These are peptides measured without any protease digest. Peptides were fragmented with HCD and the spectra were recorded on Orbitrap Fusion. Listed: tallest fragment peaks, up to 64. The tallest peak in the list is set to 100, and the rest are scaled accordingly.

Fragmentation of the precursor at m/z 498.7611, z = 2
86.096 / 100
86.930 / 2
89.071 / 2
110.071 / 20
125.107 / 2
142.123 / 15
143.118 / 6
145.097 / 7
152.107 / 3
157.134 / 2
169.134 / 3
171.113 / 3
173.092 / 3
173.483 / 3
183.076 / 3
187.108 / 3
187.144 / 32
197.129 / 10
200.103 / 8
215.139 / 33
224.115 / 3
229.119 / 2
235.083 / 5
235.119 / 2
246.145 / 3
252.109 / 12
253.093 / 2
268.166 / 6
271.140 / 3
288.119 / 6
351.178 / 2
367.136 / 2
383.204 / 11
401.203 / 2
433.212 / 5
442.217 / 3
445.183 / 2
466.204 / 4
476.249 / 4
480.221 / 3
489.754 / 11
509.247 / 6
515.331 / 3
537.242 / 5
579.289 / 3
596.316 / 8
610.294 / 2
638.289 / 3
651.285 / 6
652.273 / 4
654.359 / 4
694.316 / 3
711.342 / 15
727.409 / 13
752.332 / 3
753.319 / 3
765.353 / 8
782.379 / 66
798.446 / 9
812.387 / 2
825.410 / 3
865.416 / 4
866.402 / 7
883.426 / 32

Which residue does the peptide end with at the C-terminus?
Leucine or isoleucine (L/I)

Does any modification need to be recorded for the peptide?
No, there is none to report.

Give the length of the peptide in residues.
Residues: 9.

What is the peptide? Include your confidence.
  ITADVNHNL [99%]

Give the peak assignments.
| m/z | ion |
|---|---|
| 86.096 | imm L/I |
| 110.071 | imm H |
| 145.097 | TA-CO internal |
| 173.092 | TA internal |
| 187.144 | a2 |
| 197.129 | b2-H2O |
| 215.139 | b2 |
| 224.115 | NH-CO internal |
| 229.119 | y2-NH3 |
| 246.145 | y2 |
| 252.109 | NH internal |
| 268.166 | b3-H2O |
| 288.119 | TAD internal |
| 351.178 | VNH internal |
| 383.204 | y3 |
| 401.203 | b4 |
| 433.212 | b8++ |
| 442.217 | y8++ |
| 466.204 | DVNH internal |
| 480.221 | y4-NH3 |
| 489.754 | parent-H2O++ |
| 579.289 | y5-NH3 |
| 596.316 | y5 |
| 694.316 | y6-NH3 |
| 711.342 | y6 |
| 765.353 | y7-NH3 |
| 782.379 | y7 |
| 865.416 | b8 |
| 866.402 | y8-NH3 |
| 883.426 | y8 |
Likely co-fragmented peptide: AQAPDLQRV, 2+, precursor 499.28. Ions: b2 200.103, b3 271.140, y4 515.331, y6 727.409, y7 798.446